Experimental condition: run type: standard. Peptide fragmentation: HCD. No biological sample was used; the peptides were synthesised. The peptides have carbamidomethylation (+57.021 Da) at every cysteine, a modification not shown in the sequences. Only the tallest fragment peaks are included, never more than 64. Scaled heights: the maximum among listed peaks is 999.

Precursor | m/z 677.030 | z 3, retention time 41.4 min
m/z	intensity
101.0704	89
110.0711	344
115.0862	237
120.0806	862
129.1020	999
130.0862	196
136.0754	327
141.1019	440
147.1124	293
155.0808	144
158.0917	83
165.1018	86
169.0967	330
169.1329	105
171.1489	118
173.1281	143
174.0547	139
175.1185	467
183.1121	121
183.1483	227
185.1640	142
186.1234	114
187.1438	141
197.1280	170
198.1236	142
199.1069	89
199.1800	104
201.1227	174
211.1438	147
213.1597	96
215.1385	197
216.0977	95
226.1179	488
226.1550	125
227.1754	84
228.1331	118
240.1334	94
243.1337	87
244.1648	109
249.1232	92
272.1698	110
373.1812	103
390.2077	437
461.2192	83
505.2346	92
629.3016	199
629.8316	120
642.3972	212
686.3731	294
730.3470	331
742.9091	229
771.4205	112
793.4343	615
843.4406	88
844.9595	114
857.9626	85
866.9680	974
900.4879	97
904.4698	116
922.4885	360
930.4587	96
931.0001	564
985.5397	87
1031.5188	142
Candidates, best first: {"APQFTILARTSLPQDNTR": "high"}
Calculated monoisotopic mass: 2028.0752 Da | Intensity explained: 64% | Bonds covered: 13 of 17 | Stretches of unproven order: A1-P2, A8-R9, P13-Q14, N16-T17
Labelled peaks: immonium Q = 101.0704, immonium F = 120.0806, a2 = 141.1019, y1-NH3 = 158.0917, b2 = 169.0967, internal SL-CO = 173.1281, y1 = 175.1185, internal SL-H2O = 183.1121, internal LP-CO = 183.1483, internal TI-CO = 187.1438, internal TI-H2O = 197.1280, internal PQ-CO = 198.1236, internal IL-CO = 199.1800, internal SL = 201.1227, internal LP = 211.1438, internal TI = 215.1385, internal NT = 216.0977, internal PQ = 226.1179, internal IL = 227.1754, internal FT = 249.1232, y3-NH3 = 373.1812, y3 = 390.2077, y4 = 505.2346, y11++ = 629.8316, y12++ = 686.3731, y6 = 730.3470, y13++ = 742.9091, y14++ = 793.4343, y7 = 843.4406, y15-H2O++ = 857.9626, y15++ = 866.9680, y16-NH3++ = 922.4885, y8 = 930.4587, y16++ = 931.0001, y9 = 1031.5188